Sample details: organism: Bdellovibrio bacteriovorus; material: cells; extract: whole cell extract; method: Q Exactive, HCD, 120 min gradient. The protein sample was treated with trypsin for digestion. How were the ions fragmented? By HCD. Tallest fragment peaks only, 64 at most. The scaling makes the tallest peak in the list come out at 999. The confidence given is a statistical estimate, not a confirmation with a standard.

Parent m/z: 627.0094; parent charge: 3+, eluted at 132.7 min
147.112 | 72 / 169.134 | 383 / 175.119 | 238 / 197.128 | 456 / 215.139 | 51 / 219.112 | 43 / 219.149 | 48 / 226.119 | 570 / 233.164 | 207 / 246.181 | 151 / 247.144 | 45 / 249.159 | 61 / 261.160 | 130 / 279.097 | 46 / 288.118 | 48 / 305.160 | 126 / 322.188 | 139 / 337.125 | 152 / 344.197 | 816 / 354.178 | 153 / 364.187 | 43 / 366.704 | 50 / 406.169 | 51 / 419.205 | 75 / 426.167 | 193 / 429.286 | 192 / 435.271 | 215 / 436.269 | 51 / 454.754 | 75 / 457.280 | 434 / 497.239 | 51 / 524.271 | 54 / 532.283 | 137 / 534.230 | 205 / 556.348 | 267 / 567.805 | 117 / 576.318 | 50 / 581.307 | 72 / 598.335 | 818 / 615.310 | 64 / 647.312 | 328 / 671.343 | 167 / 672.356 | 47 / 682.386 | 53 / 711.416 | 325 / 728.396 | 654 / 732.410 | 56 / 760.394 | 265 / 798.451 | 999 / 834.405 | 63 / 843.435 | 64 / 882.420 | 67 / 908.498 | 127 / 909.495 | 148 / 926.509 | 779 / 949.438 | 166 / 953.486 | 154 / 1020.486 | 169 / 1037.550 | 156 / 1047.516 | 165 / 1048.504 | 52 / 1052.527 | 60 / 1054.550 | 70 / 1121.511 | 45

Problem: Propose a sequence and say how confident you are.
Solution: PVFIVGDPQQSIYLFR [98%]

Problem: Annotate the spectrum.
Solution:
- 169.134: a2
- 175.119: y1
- 197.128: b2
- 219.149: internal VF-CO
- 226.119: internal PQ
- 233.164: internal FI-CO
- 247.144: internal VF
- 261.160: internal FI
- 305.160: y2-NH3
- 322.188: y2
- 344.197: b3
- 354.178: internal PQQ
- 364.187: internal SIY
- 429.286: a4
- 435.271: y3
- 454.754: y7-H2O++
- 457.280: b4
- 556.348: b5
- 567.805: y9-NH3++
- 576.318: y9++
- 581.307: y4-NH3
- 598.335: y4
- 711.416: y5
- 728.396: b7
- 798.451: y6
- 908.498: y7-H2O
- 926.509: y7
- 1037.550: y8-NH3

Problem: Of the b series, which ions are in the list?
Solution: b2, b3, b4, b5 and b7.

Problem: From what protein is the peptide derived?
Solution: DNA 3'-5' helicase (B9G79_03685, A0A1Z3N5H0, Bdellovibrio bacteriovorus), residues 369 to 384.

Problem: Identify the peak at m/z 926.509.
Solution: Ion y7 is the peak at m/z 926.509: the last 7 residues (QSIYLFR), charge 1+.